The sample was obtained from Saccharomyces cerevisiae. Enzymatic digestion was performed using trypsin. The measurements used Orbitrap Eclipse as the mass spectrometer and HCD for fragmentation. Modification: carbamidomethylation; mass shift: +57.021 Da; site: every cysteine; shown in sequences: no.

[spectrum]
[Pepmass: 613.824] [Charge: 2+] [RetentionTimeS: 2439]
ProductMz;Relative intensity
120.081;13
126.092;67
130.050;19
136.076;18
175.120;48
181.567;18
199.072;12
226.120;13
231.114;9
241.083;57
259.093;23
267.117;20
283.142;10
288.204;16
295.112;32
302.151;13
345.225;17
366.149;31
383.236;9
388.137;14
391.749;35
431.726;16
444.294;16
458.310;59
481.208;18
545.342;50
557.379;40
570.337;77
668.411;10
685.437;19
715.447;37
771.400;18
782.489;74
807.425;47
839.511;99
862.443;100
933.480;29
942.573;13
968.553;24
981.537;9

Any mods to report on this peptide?
Yes, acetylation on the N-terminus and acetylation on K8.

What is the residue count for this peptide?
It has 10 residues.

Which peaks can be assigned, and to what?
y1 (175.120) | y2 (288.204) | y3 (458.310) | y4 (557.379) | y5 (685.437) | y6 (782.489) | y6++ (391.749) | y7 (839.511) | y8 (968.553) | b1 (130.050) | b2 (259.093) | b3 (388.137) | y5-NH3 (668.411) | y6-NH3++ (383.236) | b2-H2O (241.083) | internal PQ (226.120) | internal GPQ (283.142) | imm K(ac)-NH3 (126.092)

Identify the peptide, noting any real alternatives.
(+42.01)-SEEGPQVK(+42.01)IR
Conf.: 0.99

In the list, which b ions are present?
b1, b2 and b3.

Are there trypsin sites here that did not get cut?
Zero.